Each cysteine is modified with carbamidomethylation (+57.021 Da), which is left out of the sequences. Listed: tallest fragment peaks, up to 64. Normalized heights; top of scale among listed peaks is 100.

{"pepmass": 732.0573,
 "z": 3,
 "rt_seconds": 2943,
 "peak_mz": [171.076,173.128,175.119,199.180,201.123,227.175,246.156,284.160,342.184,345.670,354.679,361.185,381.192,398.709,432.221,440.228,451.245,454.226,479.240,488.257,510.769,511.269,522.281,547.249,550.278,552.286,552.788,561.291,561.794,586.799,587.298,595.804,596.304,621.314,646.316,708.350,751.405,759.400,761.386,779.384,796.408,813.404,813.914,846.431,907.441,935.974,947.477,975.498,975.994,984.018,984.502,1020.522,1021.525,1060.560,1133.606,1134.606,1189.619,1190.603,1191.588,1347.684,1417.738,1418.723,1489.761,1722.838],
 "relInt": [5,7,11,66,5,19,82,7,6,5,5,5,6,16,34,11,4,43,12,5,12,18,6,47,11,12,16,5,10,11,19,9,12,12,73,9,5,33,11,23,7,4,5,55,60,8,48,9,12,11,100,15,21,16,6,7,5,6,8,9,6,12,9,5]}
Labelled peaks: SL-CO internal 173.13 | y1+ 175.12 | a2+ 199.18 | SL internal 201.12 | b2+ 227.18 | y2+ 246.16 | PPF internal 342.18 | y3+ 361.19 | y4+ 432.22 | PPFH internal 479.24 | y10-NH3++ 522.28 | y5+ 547.25 | PPFHA internal 550.28 | y11-NH3++ 586.80 | PPFHAA internal 621.31 | y6+ 646.32 | y7+ 759.40 | y16++ 813.91 | y8+ 846.43 | y18++ 935.97 | y9+ 947.48 | y19-H2O++ 975.50 | y19-NH3++ 975.99 | y19++ 984.50 | y10+ 1060.56 | b11+ 1134.61 | y11+ 1189.62 | y13+ 1347.68 | b14-H2O+ 1417.74 | y14+ 1418.72 | y15+ 1489.76
Leading candidate: LIPPFHAASAQ[Deamidated]LTSLVDADAR 98%
Formula: C98H156N26O31; Intensity explained: 64%; Bonds covered: 17 of 20; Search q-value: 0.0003; Species: Mus musculus; Precursor neutral mass: 2193.150 Da; Order not shown by the fragments: P4-F5, S9-A10

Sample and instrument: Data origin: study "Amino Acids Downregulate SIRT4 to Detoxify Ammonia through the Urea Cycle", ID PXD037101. The sample is from Mus musculus. Sample conditions: material: liver; extract: carbamyl-lysine peptide immunoenrichment. The sample was digested using trypsin. Note that the data were acquired on Orbitrap Fusion Lumos with HCD fragmentation.